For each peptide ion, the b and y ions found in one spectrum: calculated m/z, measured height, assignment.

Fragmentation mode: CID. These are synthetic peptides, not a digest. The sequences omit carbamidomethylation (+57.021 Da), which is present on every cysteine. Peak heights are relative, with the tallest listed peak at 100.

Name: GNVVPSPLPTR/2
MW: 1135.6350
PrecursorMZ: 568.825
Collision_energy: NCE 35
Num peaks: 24
172.072 3 b2
175.119 1 y1
271.140 22 b3
276.167 1 y2
292.182 1 y5^2+
335.698 1 y6^2+
370.208 37 b4
373.219 2 y3
384.224 3 y7^2+
433.758 5 y8^2+
467.261 1 b5
483.293 1 y9^2+
486.303 1 y4
540.314 1 y10^2+
554.293 1 b6
583.356 2 y5
651.346 1 b7
670.388 1 y6
764.430 2 b8
767.441 100 y7
861.483 1 b9
866.509 5 y8
962.531 1 b10
965.578 1 y9

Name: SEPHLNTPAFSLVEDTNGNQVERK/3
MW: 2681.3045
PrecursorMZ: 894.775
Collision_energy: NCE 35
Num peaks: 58
266.166 1 y4^2+
303.214 2 y2
314.135 2 b3
330.195 1 y5^2+
387.217 1 y6^2+
390.188 1 b7^2+
415.728 2 y7^2+
432.257 3 y3
451.194 5 b4
472.749 2 y8^2+
474.233 1 b9^2+
523.273 9 y9^2+
531.325 4 y4
547.767 1 b10^2+
564.278 9 b5
580.786 2 y10^2+
591.283 1 b11^2+
645.308 3 y11^2+
647.825 2 b12^2+
659.383 2 y5
678.321 5 b6
694.842 4 y12^2+
697.359 2 b13^2+
751.384 3 y13^2+
761.880 5 b14^2+
773.426 7 y6
779.368 8 b7
794.900 6 y14^2+
819.394 6 b15^2+
830.448 8 y7
868.434 5 y15^2+
869.918 4 b16^2+
876.421 22 b8
944.491 7 y8
947.458 4 b9
952.479 20 y17^2+
955.450 2 b18^2+
1003.003 33 y18^2+
1012.471 2 b19^2+
1045.538 9 y9
1060.024 100 y19^2+
1076.501 3 b20^2+
1094.526 3 b10
1126.035 2 b21^2+
1160.565 8 y10
1181.559 4 b11
1185.096 21 y21^2+
1233.622 13 y22^2+
1289.608 7 y11
1294.643 2 b12
1388.676 3 y12
1393.711 2 b13
1501.760 1 y13
1522.754 1 b14
1588.792 1 y14
1637.781 3 b15
1735.861 1 y15
1806.898 1 y16

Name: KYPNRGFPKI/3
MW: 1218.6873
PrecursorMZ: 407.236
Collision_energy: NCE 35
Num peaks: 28
132.102 6 y1
179.128 1 y3^2+
195.113 1 b3^2+
252.134 1 b4^2+
252.663 1 y4^2+
260.197 2 y2
281.173 1 y5^2+
292.166 6 b2
330.185 3 b5^2+
357.250 10 y3
359.224 1 y6^2+
389.218 13 b3
416.245 1 y7^2+
432.230 3 b7^2+
464.772 100 y8^2+
480.756 17 b8^2+
503.261 1 b4
504.318 2 y4
544.804 57 b9^2+
546.303 63 y9^2+
561.340 2 y5
659.362 1 b5
716.384 1 b6
717.441 1 y6
831.484 1 y7
863.452 1 b7
928.536 1 y8
960.505 2 b8

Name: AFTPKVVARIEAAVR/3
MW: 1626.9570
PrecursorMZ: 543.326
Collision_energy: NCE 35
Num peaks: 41
173.116 1 y3^2+
175.119 2 y1
219.113 7 b2
273.156 1 y5^2+
273.158 1 b5^2+
274.187 2 y2
320.160 6 b3
329.698 1 y6^2+
345.224 1 y3
372.226 1 b7^2+
407.745 1 b8^2+
407.748 1 y7^2+
416.262 5 y4
417.213 1 b4
443.267 3 y8^2+
492.801 10 y9^2+
542.335 2 y10^2+
542.337 2 b10^2+
545.304 1 y5
545.308 1 b5
606.383 15 y11^2+
606.859 15 b11^2+
642.377 1 b12^2+
644.377 1 b6
654.909 100 y12^2+
658.388 4 y6
677.896 1 b13^2+
705.433 29 y13^2+
727.430 4 b14^2+
743.445 1 b7
778.967 2 y14^2+
814.482 1 b8
814.489 1 y7
885.526 1 y8
970.583 1 b9
984.595 1 y9
1083.663 1 y10
1083.667 1 b10
1211.758 1 y11
1212.710 1 b11
1354.784 1 b13

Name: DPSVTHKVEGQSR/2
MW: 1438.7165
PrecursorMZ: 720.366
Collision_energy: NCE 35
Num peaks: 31
213.087 1 b2
262.151 1 y2
300.119 1 b3
319.151 1 b6^2+
338.175 1 y6^2+
383.198 1 b7^2+
390.210 1 y3
399.187 1 b4
402.222 1 y7^2+
447.231 3 y4
470.752 1 y8^2+
500.235 1 b5
521.275 2 y9^2+
570.810 1 y10^2+
576.274 2 y5
614.326 6 y11^2+
633.310 1 b12^2+
637.294 1 b6
662.852 100 y12^2+
675.342 4 y6
765.389 1 b7
803.437 3 y7
864.457 1 b8
940.496 2 y8
993.500 1 b9
1041.544 3 y9
1050.521 1 b10
1140.612 1 y10
1178.580 1 b11
1227.644 1 y11
1265.612 1 b12

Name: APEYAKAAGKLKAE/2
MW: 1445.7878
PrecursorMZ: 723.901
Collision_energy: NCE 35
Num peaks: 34
219.098 1 y2
298.140 5 b3
347.193 11 y3
366.190 1 b7^2+
394.237 1 y8^2+
430.219 1 b9^2+
458.285 2 y9^2+
460.277 9 y4
461.203 11 b4
493.803 1 y10^2+
494.267 2 b10^2+
532.240 14 b5
550.809 17 b11^2+
575.335 19 y11^2+
588.372 5 y5
614.856 100 b12^2+
645.393 21 y6
650.375 69 b13^2+
660.335 16 b6
688.383 25 y13^2+
716.430 9 y7
731.372 8 b7
787.467 34 y8
802.409 20 b8
859.431 6 b9
915.562 26 y9
986.599 16 y10
987.526 21 b10
1100.610 22 b11
1149.663 13 y11
1228.705 1 b12
1278.705 5 y12
1299.742 1 b13
1375.758 1 y13

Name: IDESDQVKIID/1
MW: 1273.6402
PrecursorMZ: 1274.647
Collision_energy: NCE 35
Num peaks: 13
488.308 4 y4
560.220 2 b5
587.376 2 y5
688.278 4 b6
715.435 3 y6
787.347 24 b7
830.462 1 y7
915.442 14 b8
917.494 4 y8
1028.526 100 b9
1046.536 16 y9
1141.610 83 b10
1161.563 1 y10

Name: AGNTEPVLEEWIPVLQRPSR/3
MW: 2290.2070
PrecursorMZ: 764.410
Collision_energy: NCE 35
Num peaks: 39
243.109 1 b3
258.156 1 y4^2+
262.151 1 y2
322.185 1 y5^2+
344.156 1 b4
359.204 1 y3
378.727 1 y6^2+
428.262 1 y7^2+
473.199 4 b5
476.788 2 y8^2+
515.305 1 y4
533.330 1 y9^2+
570.252 1 b6
626.370 1 y10^2+
643.363 1 y5
669.320 1 b7
690.891 1 y11^2+
755.412 2 y12^2+
756.448 1 y6
782.404 1 b8
811.954 3 y13^2+
855.516 1 y7
861.489 2 y14^2+
910.015 100 y15^2+
911.447 31 b9
952.569 1 y8
967.013 1 b17^2+
974.536 13 y16^2+
1015.539 1 b18^2+
1025.060 8 y17^2+
1040.490 1 b10
1065.653 1 y9
1082.081 1 y18^2+
1110.592 1 y19^2+
1226.569 1 b11
1251.732 1 y10
1339.653 1 b12
1436.706 1 b13
1535.774 1 b14

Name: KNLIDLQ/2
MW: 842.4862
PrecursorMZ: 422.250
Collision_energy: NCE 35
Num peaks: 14
147.076 44 y1
235.160 1 b4^2+
243.145 6 b2
260.160 26 y2
292.674 1 b5^2+
349.216 5 b6^2+
356.229 18 b3
375.187 52 y3
469.313 84 b4
488.271 21 y4
584.340 41 b5
601.356 5 y5
697.424 100 b6
715.398 2 y6